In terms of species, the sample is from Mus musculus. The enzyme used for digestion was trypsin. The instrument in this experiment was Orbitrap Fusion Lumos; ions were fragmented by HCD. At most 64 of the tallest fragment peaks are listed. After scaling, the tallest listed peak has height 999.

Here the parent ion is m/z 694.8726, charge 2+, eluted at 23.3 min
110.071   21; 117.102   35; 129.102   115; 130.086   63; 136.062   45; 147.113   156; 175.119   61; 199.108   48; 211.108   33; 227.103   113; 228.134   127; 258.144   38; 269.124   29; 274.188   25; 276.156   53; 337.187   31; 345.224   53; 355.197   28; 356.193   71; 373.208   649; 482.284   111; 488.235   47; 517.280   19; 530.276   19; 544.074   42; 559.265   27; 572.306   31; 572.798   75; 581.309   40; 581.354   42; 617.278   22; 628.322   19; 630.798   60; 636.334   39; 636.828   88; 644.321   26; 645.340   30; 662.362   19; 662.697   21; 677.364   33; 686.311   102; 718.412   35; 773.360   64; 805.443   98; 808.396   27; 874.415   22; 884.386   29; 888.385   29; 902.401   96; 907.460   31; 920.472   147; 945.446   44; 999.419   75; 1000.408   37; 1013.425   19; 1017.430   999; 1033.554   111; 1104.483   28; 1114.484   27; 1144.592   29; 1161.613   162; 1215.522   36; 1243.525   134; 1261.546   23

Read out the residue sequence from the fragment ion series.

The precursor m/z of 694.8726 at charge 2+ translates to a neutral mass of 1387.731 Da.

From the C-terminus, the y series, with water plus one proton (19.018) as its origin:
y1 175.119: +156.101 = R
y2 274.188: +99.069 = V
y3 345.224: +71.036 = A
y4 482.284: +137.060 = H
y5 581.354: +99.070 = V
y6 718.412: +137.058 = H
y7 805.443: +87.031 = S
y8 920.472: +115.029 = D
y9 1033.554: +113.082 = L/I
y10 1161.613: +128.059 = Q
Difference between MH+ and the last y ion: 227.12 = a gap that fits A + R, or L/I + N, or Q + V (order open)

Stepping through the b ions from the N-terminus, beginning from a proton (1.007):
b2 228.134: +227.127 = a gap that fits A + R, or L/I + N, or Q + V (order open)
b3 356.193: +128.059 = Q
b ion 808.396: +452.203 = an open gap
b ion 907.460: +99.064 = V

Partial sequence: {227.127}QLDSHVHAVR. I and L are not distinguished.

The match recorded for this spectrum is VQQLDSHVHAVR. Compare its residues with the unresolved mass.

227.127: VQ, 227.127 by calculation
Peptide mass: 1387.732 Da (calculated).

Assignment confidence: 0.99
Peak assignments:
  110.071 Imm-H
  175.119 y1
  211.108 b2-NH3
  228.134 b2
  274.188 y2
  345.224 y3
  356.193 b3
  482.284 y4
  517.280 y9²⁺
  572.306 y10-H2O²⁺
  572.798 y10-NH3²⁺
  581.309 y10²⁺
  581.354 y5
  636.334 y11-H2O²⁺
  636.828 y11-NH3²⁺
  645.340 y11²⁺
  718.412 y6
  805.443 y7
  808.396 b7
  907.460 b8
  920.472 y8
  1033.554 y9
  1144.592 y10-NH3
  1161.613 y10